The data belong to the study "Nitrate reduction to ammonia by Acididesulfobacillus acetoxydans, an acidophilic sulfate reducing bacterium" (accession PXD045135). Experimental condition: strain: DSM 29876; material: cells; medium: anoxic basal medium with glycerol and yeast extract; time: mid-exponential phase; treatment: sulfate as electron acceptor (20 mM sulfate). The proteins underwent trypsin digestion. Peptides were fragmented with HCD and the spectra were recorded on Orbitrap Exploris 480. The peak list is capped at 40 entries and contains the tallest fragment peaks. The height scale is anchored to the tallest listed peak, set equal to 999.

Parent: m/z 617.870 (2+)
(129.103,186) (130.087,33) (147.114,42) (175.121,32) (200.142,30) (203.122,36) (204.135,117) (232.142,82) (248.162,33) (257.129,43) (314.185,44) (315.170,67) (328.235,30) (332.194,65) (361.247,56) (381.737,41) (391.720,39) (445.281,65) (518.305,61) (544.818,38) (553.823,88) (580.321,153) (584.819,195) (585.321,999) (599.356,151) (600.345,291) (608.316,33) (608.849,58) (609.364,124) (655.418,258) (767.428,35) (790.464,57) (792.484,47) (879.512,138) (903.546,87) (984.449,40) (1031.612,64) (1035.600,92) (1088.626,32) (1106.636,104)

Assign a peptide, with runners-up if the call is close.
{"KAGVSHPLLQGK": "very strong, 99%"}

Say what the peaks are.
y1-H2O+	129.10
y1-NH3+	130.09
y1+	147.11
b2+	200.14
y2+	204.14
y3-H2O+	314.19
y3-NH3+	315.17
y3+	332.19
y4+	445.28
y10++	518.31
b11++	544.82
y11++	553.82
b6+	580.32
parent-NH3++	609.36
y6+	655.42
b8+	790.46
y7+	792.48
y8+	879.51
b9+	903.55
b10+	1031.61
y10+	1035.60
b11+	1088.63
y11+	1106.64

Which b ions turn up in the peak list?
b2, b6, b8, b9, b10 and b11.